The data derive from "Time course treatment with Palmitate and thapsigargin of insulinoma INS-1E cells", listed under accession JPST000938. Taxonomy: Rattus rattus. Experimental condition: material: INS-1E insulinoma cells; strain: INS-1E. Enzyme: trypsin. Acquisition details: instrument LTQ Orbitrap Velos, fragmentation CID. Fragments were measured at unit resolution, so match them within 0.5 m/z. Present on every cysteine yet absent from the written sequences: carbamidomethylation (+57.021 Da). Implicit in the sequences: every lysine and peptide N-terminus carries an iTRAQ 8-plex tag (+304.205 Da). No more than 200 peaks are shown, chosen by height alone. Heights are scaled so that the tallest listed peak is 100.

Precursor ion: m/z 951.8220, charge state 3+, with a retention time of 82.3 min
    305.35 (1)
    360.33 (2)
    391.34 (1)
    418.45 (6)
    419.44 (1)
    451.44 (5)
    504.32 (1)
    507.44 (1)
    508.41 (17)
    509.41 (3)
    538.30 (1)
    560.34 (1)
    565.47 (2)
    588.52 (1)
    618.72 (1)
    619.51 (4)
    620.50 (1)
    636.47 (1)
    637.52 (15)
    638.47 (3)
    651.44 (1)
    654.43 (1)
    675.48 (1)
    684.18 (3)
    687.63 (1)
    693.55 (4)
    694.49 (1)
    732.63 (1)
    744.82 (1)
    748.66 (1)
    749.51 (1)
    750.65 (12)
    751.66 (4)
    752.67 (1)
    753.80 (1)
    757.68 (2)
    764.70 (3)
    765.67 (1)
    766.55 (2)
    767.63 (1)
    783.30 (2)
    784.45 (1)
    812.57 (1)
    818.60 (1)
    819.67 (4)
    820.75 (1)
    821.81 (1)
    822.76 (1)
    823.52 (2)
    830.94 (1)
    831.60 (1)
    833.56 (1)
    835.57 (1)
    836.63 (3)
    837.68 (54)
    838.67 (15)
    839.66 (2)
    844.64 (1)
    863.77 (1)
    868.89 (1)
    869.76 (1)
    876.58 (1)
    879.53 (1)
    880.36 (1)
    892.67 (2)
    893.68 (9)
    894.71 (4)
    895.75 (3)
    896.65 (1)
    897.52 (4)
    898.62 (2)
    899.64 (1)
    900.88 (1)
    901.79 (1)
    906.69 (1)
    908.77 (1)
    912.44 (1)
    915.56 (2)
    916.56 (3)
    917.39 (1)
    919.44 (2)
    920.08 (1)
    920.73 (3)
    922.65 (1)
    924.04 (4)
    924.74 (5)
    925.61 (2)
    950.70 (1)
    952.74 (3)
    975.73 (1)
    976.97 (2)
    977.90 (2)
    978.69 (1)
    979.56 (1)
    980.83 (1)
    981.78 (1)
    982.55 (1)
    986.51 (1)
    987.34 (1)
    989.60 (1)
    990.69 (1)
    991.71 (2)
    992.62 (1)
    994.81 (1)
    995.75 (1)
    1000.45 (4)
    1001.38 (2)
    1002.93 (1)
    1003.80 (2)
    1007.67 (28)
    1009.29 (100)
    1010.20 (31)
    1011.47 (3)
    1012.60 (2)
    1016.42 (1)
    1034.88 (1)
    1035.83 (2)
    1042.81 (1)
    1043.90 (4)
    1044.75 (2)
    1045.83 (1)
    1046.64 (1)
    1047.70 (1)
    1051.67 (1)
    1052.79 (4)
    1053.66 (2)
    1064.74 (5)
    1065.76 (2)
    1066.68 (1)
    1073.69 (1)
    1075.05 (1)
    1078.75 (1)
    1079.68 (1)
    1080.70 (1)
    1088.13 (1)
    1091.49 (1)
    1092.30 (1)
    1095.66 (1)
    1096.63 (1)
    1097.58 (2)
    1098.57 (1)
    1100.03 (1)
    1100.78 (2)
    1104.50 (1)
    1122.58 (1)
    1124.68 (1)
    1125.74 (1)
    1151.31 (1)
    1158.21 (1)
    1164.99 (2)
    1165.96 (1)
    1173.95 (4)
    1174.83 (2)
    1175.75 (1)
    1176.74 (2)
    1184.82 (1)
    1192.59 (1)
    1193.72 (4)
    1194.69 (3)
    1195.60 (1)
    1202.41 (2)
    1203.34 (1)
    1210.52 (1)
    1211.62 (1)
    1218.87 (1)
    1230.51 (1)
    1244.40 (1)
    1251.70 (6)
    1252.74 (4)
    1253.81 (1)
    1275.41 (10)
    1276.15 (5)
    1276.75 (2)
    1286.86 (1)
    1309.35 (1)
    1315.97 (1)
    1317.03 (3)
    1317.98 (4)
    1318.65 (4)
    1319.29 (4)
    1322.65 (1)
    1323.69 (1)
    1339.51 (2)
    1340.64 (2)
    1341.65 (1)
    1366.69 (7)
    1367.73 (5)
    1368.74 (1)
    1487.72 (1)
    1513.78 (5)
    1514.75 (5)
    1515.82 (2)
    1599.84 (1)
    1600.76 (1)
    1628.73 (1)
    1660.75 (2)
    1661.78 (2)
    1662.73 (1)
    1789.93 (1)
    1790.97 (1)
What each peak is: b1 (418.45); b1 isotope (419.44); y1 (451.44); y2 (508.41); y2 isotope (509.41); y3-18 (619.51); y3-18 isotope (620.50); y3 (637.52); y3 isotope (638.47); b9^2+ (684.18); b3 (693.55); b3 isotope (694.49); y4 (750.65); y4 isotope (751.66); b4 (764.70); b4 isotope (765.67); y5-18 (819.67); y5-18 isotope (820.75); y5 (837.68); y5 isotope (838.67); b5 (893.68); b5 isotope (894.71); y13^2+ (924.04); b6 (1007.67); b14^2+ (1009.29); b15^2+ (1052.79); y7 (1064.74); y7 isotope (1065.76); b17^2+ (1173.95); y8 (1193.72); y8 isotope (1194.69); b8 (1251.70); b8 isotope (1252.74); y9 (1340.64); y9 isotope (1341.65); b9 (1366.69); b9 isotope (1367.73); b10 (1513.78); b10 isotope (1514.75); b11 (1660.75); b11 isotope (1661.78)
Shortlist:
- IFQAENPFDFM(ox)ENISLEGK (99%)
Precursor mass error: -2.6 ppm; Bonds covered: 15 of 18; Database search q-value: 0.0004; Protein: ribonucleoside-diphosphate reductase (Rrm2b, D4ADQ1); Observed mass: 2852.444 Da